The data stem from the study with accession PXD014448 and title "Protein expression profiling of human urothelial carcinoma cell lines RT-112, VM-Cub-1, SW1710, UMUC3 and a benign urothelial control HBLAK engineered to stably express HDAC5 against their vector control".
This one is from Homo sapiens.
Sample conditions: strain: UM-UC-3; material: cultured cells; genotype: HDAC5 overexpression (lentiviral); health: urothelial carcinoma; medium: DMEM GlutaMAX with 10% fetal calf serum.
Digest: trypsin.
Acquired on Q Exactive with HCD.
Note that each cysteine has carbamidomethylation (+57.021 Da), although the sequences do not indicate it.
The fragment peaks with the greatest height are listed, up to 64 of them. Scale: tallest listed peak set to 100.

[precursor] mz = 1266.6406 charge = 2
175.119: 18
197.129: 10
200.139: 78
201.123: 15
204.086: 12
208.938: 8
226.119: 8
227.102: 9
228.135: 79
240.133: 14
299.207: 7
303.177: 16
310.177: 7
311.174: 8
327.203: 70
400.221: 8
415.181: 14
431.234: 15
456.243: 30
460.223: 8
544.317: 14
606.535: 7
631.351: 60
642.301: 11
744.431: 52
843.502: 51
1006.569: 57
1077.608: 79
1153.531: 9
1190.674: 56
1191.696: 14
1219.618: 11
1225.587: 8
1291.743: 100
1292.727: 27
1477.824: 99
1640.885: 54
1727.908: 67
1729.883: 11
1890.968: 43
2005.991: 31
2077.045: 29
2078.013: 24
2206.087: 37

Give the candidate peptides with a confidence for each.
#1 NLVEADYSYWTLAYVISLQGAR - 99%

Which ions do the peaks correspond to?
175.119 -> y1 | 200.139 -> a2 | 201.123 -> int(IS) | 228.135 -> b2 | 299.207 -> a3 | 303.177 -> y3 | 310.177 -> b3-17 | 327.203 -> b3 | 415.181 -> int(VEAD) | 431.234 -> y4 | 456.243 -> b4 | 544.317 -> y5 | 631.351 -> y6 | 642.301 -> b6 | 744.431 -> y7 | 843.502 -> y8 | 1006.569 -> y9 | 1077.608 -> y10 | 1190.674 -> y11 | 1291.743 -> y12 | 1477.824 -> y13 | 1640.885 -> y14 | 1727.908 -> y15 | 1890.968 -> y16 | 2005.991 -> y17 | 2077.045 -> y18 | 2206.087 -> y19